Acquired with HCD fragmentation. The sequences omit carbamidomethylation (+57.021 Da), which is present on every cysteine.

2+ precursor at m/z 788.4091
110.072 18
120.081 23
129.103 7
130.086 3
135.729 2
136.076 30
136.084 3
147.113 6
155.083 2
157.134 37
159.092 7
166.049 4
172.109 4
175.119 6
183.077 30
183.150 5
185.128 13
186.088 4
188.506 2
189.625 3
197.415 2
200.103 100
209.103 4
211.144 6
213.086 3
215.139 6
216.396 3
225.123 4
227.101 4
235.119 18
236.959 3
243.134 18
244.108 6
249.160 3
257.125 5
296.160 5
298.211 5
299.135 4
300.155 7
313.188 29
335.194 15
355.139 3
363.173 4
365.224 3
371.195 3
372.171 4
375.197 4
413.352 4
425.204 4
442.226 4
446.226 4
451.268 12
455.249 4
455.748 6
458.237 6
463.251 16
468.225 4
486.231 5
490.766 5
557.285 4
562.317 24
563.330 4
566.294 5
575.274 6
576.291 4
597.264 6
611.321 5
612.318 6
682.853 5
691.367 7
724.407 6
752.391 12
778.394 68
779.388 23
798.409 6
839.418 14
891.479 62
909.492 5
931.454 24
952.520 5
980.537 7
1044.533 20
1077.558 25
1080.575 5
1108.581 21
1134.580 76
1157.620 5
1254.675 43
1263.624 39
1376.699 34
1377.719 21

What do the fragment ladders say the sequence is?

The precursor has m/z 788.4091 and charge 2+, which gives a neutral mass of 1574.804 Da.

The y-ion series, read from the C-terminus, with a start of 19.018 (water plus a proton):
y1 147.113: +128.095 = K
y3 335.194: +188.081 = a mass that would fit G + M, or S + T
y4 463.251: +128.057 = Q
y5 562.317: +99.066 = V
y6 691.367: +129.050 = tentatively E
y7 778.394: +87.027 = S
y8 891.479: +113.085 = L/I
y9 1077.558: +186.079 = W
y10 1134.580: +57.022 = G
y11 1263.624: +129.044 = E
y12 1376.699: +113.075 = L/I
The last y ion falls 199.11 short of MH+, which corresponds to a mass that would fit A + Q

Beginning at a proton (1.007), read the b ions from the N-terminus:
b2 200.103: +199.096 = a mass that would fit A + Q
b3 313.188: +113.085 = L/I
b4 442.226: +129.038 = E
b? 798.409: +356.183 = an unassigned stretch

From these steps alone: [199.096 Da]LEGWLS[129.050 Da]VQ[188.081 Da]K. Each L may be isoleucine.

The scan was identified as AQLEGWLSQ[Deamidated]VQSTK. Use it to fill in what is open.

AQ weighs 199.096, for the gap of 199.096.
Q[Deamidated] weighs 129.043, for the gap of 129.050.
ST weighs 188.080, for the gap of 188.081.
Total: 1574.794 Da calculated, 1574.804 Da from the precursor.

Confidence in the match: very high, 99%
Labelled peaks:
129.103 → y(1)-18
130.086 → y(1)-17
147.113 → y(1)
159.092 → imm. W
172.109 → a(2)
183.077 → b(2)-17
200.103 → b(2)
215.139 → internal LE-28
225.123 → internal LE-18
243.134 → internal LE
244.108 → internal GW
296.160 → b(3)-17
300.155 → internal LEG
313.188 → b(3)
335.194 → y(3)
371.195 → internal QLE
425.204 → b(4)-17
442.226 → b(4)
446.226 → y(4)-17
463.251 → y(4)
562.317 → y(5)
691.367 → y(6)
778.394 → y(7)
798.409 → b(7)
891.479 → y(8)
1077.558 → y(9)
1134.580 → y(10)
1263.624 → y(11)
1376.699 → y(12)